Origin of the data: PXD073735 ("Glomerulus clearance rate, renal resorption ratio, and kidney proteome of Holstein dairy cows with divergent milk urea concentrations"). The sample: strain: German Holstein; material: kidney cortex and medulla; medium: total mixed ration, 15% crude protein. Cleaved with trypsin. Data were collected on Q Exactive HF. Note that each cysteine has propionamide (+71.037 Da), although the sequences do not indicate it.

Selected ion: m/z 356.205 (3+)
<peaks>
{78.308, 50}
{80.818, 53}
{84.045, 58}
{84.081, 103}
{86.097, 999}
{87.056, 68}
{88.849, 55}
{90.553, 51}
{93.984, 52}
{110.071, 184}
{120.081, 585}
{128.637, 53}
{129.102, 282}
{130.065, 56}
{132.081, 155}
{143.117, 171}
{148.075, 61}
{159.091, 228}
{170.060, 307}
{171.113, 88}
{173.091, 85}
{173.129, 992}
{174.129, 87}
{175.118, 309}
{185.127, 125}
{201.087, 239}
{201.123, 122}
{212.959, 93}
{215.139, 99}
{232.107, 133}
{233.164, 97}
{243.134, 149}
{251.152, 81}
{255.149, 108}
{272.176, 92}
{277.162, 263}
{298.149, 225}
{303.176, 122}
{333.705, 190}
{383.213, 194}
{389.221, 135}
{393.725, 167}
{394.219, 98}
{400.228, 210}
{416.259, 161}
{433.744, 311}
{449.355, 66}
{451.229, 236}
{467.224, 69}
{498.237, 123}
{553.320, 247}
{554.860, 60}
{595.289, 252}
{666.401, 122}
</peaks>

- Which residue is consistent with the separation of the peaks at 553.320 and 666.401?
  Observed 113.081, residue mass 113.084, matched to leucine or isoleucine (L/I).

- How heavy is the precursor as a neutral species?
  1065.593 Da, the result of (m/z minus 1.00728) times 3.

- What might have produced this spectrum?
  SLAELHLQR (confidence 0.99)

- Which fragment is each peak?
  - 84.045: E-H2O immonium
- 86.097: L/I immonium
- 110.071: H immonium
- 173.091: int(AE-CO)
- 173.129: a2
- 175.118: y1
- 185.127: int(LA)
- 201.087: int(AE)
- 201.123: b2
- 215.139: int(EL-CO)
- 243.134: int(EL)
- 251.152: int(LH)
- 277.162: y4 2+
- 303.176: y2
- 333.705: y5 2+
- 389.221: y6-H2O 2+
- 416.259: y3
- 433.744: y7 2+
- 451.229: int(AELH)
- 553.320: y4
- 666.401: y5

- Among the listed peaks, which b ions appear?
  b2.

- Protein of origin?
  Peroxisomal biosis factor 26 (PEX26, A0A3Q1MSZ7), residues 153 to 161.

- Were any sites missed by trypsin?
  No site was missed.

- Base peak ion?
  At m/z 86.097 the ion is L/I immonium, which denotes the immonium ion of leucine or isoleucine.